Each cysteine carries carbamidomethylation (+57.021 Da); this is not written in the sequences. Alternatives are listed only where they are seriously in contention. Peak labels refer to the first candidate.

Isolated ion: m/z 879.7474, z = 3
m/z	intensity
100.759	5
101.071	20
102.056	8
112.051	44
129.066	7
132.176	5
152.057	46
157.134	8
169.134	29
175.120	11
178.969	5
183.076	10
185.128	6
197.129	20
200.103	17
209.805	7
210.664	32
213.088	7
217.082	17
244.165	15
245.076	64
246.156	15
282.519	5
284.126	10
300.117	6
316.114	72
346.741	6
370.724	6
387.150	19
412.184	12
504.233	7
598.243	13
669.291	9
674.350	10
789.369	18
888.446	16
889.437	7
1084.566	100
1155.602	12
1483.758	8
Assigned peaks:
175.120	y1 +R
246.156	y2 +A
504.233	y4 +EE
674.350	y6 +AV
789.369	y7 +D
888.446	y8 +V
1084.566	y10 +PV
1155.602	y11 +A
1483.758	y14 +EAQ
245.076	b2 +DE
316.114	b3 +A
387.150	b4 +A
217.082	a2
169.134	int PV-28
197.129	int PV
200.103	int AQ
213.088	int PD
284.126	int APD
412.184	int PDAQ
598.243	int PDAQAD
101.071	Q immonium
102.056	E immonium
Top hit: DEAAPDAQADAVEAQAPVVDAVEEAR
Certainty: high
PTMs: none
Theoretical neutral mass: 2636.2202 Da
Share of listed intensity explained: 69%
Bond coverage: 12 of 25
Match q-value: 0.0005
Taxon: Cupriavidus necator
Precursor neutral mass: 2636.220 Da
Order not shown by the fragments: D1-E2, P5-V12, E13-Q15, P17-V18, A21-V22

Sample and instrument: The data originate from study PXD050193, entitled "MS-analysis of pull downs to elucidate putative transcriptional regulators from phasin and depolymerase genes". Species of origin: Cupriavidus necator H16. Sample details: strain: Re2058/pCB113 (derived from H16); material: promoter pull-down eluate from crude protein extract; medium: mineral salts medium with canola oil and urea; treatment: promoter DNA pull-down. Digestion enzyme: trypsin. The peptides were measured on Q Exactive HF. Processing: isotope clusters collapsed and converted to charge 1; other peaks left as measured.